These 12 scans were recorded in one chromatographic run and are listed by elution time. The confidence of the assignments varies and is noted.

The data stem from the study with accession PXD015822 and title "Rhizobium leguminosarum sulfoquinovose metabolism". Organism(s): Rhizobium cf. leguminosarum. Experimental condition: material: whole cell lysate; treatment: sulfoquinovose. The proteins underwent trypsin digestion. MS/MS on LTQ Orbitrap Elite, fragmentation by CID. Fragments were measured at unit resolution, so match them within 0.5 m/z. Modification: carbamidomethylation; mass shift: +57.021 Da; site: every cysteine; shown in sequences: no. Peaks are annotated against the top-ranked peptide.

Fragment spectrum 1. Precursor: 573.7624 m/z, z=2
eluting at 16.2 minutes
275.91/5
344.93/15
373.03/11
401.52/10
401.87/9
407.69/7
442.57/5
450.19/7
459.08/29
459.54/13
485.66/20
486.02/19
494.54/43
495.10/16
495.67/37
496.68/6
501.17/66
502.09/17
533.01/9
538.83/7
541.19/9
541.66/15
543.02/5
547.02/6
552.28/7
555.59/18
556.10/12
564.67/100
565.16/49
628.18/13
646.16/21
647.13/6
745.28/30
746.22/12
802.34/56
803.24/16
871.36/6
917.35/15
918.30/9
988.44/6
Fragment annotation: no assignments
Possible sequences: unassigned

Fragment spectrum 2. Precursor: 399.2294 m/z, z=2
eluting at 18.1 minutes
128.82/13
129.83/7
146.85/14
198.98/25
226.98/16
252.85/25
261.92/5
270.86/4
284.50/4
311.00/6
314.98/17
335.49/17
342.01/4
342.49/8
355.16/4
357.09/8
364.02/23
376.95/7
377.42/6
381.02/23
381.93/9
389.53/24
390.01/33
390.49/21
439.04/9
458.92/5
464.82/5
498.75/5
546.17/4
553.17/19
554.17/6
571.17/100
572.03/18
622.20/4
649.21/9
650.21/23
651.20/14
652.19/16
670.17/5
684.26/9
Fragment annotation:
* 146.85 = y1 +K
* 355.16 = y3 +HA
* 571.17 = y5 +DT
* 684.26 = y6 +I
* 342.49 = y6++
* 226.98 = b2 +II
* 342.01 = b3 +D
* 439.04 = y4-NH3
* 553.17 = y5-H2O
* 198.98 = a2
* 390.01 = precursor-H2O++
* 572.03 = y5 iso1
Possible sequences: {"IIDTHAK": 0.25, "LIETGHK": 0.15, "LLGETHK": 0.15, "LLHATDK": 0.10}
More than one peptide fits the precursor and some of the fragments.

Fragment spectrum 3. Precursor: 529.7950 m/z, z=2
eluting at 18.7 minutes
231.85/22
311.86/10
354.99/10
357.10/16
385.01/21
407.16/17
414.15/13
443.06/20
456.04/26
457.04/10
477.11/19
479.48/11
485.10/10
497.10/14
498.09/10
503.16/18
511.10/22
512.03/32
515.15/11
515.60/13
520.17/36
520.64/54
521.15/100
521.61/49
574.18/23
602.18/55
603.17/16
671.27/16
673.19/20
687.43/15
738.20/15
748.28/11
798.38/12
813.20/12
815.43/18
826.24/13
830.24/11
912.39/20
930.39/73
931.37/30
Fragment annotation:
* 503.16 = y4
* 574.18 = y5 +A
* 687.43 = y6 +L
* 815.43 = y7 +Q
* 930.39 = y8 +D
* 485.10 = b4
* 813.20 = b7 +AEQ
* 407.16 = b7++
* 912.39 = b8 +V
* 357.10 = y3-NH3
* 798.38 = y7-NH3
* 354.99 = b3-NH3
* 520.64 = precursor-H2O++
* 931.37 = y8 iso1
Possible sequences: {"KDQLAEQVK": 0.85, "KDQLGEQIK": 0.10}
More than one peptide fits the precursor and some of the fragments.

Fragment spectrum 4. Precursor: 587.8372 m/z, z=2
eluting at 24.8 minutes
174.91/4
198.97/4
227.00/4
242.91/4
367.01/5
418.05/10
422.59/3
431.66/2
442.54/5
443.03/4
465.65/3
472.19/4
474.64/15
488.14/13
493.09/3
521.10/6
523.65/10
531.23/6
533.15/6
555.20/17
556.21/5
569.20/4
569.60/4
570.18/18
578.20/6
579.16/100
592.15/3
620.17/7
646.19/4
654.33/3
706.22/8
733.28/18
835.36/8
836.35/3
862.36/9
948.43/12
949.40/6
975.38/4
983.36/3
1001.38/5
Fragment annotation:
* 706.22 = y6
* 835.36 = y7 +E
* 418.05 = y7++
* 948.43 = y8 +L
* 474.64 = y8++
* 531.23 = y9++ +L
* 227.00 = b2 +LL
* 570.18 = b5 +LET
* 198.97 = a2
* 579.16 = precursor-H2O++
* 836.35 = y7 iso1
* 949.40 = y8 iso1
Possible sequences: {"LLLETQDSKK": 0.80}

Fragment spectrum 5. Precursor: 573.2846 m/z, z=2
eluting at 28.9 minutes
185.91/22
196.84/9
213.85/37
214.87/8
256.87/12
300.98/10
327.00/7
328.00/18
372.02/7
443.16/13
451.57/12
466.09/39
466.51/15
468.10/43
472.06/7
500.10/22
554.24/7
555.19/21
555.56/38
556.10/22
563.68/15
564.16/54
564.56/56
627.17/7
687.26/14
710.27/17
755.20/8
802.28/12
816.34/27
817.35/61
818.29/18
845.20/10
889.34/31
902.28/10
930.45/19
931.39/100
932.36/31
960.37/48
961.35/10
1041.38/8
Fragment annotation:
* 818.29 = y7
* 328.00 = b3 +NGR
* 556.10 = b5 +DL
* 802.28 = b7 +M[+15.9949]V
* 931.39 = b8 +E
* 466.09 = b8++
* 327.00 = y3-NH3
* 443.16 = y4 or b4
* 564.56 = precursor-H2O++
* 932.36 = b8 iso1
Possible sequences: {"NGRDLM[+15.9949]VEPV": 0.55}

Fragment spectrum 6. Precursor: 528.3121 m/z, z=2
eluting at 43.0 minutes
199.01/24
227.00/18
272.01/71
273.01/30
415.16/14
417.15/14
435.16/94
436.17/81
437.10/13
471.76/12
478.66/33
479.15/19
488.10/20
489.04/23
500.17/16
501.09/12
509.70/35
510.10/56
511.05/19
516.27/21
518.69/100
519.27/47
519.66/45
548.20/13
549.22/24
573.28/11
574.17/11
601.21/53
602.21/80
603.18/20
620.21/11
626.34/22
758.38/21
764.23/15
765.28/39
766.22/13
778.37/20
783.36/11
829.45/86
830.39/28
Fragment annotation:
* 417.15 = y3 +LER
* 516.27 = y4 +V
* 758.38 = y6 +NQ
* 829.45 = y7 +A
* 415.16 = y7++
* 471.76 = y8++ +L
* 227.00 = b2 +LL
* 626.34 = y5-H2O
* 199.01 = a2
* 519.27 = precursor-H2O++
* 830.39 = y7 iso1
Possible sequences: {"LLANQVLER": 0.80}

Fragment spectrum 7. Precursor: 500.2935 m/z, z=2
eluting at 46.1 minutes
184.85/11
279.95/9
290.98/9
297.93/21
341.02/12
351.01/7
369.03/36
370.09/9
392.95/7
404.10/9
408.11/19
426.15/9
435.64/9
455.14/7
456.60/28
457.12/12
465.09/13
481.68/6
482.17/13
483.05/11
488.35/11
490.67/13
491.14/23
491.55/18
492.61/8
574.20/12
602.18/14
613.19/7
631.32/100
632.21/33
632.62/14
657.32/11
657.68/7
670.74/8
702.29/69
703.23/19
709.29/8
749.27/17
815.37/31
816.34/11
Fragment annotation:
* 290.98 = y3 +GSK
* 404.10 = y4 +I
* 631.32 = y6 +LN
* 702.29 = y7 +A
* 815.37 = y8 +L
* 408.11 = y8++
* 456.60 = y9++ +P
* 184.85 = b2 +SP
* 297.93 = b3 +L
* 369.03 = b4 +A
* 482.17 = b5 +L
* 709.29 = b7 +NI
* 613.19 = y6-H2O
* 279.95 = b3-H2O
* 351.01 = b4-H2O
* 749.27 = b8-NH3
* 341.02 = a4
* 491.14 = precursor-H2O++
* 370.09 = b4 iso1
* 632.21 = y6 iso1
* 703.23 = y7 iso1
* 816.34 = y8 iso1
Possible sequences: {"SPLALNIGSK": 0.90}

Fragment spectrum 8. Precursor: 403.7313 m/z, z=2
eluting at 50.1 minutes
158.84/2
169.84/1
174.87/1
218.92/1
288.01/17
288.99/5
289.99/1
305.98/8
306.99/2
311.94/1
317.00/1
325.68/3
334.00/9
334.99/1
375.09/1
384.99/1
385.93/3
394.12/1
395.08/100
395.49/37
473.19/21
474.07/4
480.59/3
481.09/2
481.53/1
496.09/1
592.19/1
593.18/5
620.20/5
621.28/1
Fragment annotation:
* 473.19 = y5
* 620.20 = y6 +F
* 334.00 = b2 +WF
* 305.98 = a2
* 395.08 = precursor-H2O++
* 395.49 = precursor-NH3++
* 474.07 = y5 iso1
* 621.28 = y6 iso1
Possible sequences: {"WFAIAAK": 0.30}

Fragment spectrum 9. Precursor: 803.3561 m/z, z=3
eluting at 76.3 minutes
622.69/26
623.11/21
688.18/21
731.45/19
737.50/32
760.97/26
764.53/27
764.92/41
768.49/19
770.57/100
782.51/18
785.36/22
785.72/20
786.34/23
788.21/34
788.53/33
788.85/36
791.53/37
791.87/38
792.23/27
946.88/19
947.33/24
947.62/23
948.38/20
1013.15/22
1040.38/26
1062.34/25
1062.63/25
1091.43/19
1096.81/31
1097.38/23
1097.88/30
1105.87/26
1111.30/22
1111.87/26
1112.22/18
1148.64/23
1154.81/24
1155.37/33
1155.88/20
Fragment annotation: no assignments
Possible sequences: no confident match

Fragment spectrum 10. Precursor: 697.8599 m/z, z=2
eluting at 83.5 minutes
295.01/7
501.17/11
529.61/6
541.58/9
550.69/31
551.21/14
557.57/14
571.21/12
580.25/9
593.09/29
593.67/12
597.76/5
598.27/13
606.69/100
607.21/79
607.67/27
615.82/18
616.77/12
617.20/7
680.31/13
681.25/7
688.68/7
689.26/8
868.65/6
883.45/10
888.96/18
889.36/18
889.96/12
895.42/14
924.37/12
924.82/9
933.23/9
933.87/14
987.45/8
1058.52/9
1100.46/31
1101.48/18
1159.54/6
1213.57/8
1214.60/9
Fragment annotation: no assignments
Possible sequences: unidentified

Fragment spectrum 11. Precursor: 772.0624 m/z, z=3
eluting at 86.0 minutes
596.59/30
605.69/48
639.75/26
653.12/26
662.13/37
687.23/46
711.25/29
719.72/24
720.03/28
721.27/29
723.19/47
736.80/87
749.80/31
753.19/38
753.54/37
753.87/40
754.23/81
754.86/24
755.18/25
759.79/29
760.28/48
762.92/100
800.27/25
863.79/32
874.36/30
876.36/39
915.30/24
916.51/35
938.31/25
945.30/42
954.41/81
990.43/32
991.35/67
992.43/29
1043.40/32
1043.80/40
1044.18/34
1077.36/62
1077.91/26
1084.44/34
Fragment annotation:
* 721.27 = y7
* 753.87 = y13++
* 938.31 = b9
* 876.36 = b16++
* 954.41 = b18++ +VG
* 1084.44 = b20++ +FL
Possible sequences: {"LPAHAFATESIEYYGTVGFLK": 0.50}

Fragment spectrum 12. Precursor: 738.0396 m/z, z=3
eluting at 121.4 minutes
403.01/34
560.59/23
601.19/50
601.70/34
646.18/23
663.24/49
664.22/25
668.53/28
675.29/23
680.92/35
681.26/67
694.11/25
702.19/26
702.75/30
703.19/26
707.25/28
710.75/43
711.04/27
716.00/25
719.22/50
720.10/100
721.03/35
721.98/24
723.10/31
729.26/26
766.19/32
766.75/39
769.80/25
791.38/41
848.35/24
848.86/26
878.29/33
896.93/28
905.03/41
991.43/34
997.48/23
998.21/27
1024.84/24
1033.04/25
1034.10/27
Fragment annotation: no assignments
Possible sequences: unidentified